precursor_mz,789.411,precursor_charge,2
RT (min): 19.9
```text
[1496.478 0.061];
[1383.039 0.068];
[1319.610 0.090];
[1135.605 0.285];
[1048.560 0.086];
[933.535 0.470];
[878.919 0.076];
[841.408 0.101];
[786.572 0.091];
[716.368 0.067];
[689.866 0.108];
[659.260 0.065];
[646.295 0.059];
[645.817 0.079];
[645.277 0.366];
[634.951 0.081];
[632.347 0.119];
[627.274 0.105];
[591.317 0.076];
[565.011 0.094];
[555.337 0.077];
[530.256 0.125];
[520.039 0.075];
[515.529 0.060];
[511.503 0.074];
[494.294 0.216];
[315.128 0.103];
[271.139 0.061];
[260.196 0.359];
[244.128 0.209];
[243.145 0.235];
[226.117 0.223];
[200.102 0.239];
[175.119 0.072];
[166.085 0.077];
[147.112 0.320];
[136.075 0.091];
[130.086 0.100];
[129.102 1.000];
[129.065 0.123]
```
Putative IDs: {"GAADKSDPVKDAYLK": 0.99}
Molecular formula: C69H112N18O24; Monoisotopic mass: 1576.8097 Da; Protein: ATP synthase subunit b (PHATR_43841, B5Y4I1); Neutral mass: 1576.807 Da
Peaks accounted for: {"b2": 129.065, "y1-H2O": 129.102, "y1-NH3": 130.086, "imm. Y": 136.075, "y1": 147.112, "b3": 200.102, "int(DK)": 244.128, "y2": 260.196, "b4": 315.128, "y4": 494.294, "b6": 530.256, "y5-H2O": 591.317, "b7-H2O": 627.274, "y11 2+": 632.347, "b7": 645.277, "y12 2+": 689.866, "b14 2+": 716.368, "b9": 841.408, "y8": 933.535, "y9": 1048.560, "y10": 1135.605}

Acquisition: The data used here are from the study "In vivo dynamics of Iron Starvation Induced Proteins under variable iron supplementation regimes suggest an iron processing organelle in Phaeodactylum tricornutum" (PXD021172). The sample analysed here came from Phaeodactylum tricornutum. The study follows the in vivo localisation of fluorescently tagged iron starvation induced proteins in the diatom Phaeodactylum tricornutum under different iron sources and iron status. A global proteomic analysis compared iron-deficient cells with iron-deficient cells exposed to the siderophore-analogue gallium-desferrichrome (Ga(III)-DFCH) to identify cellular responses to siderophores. Conditions of this sample: material: cells. The proteins were cleaved with trypsin. Mass spectrometer: Q Exactive Plus.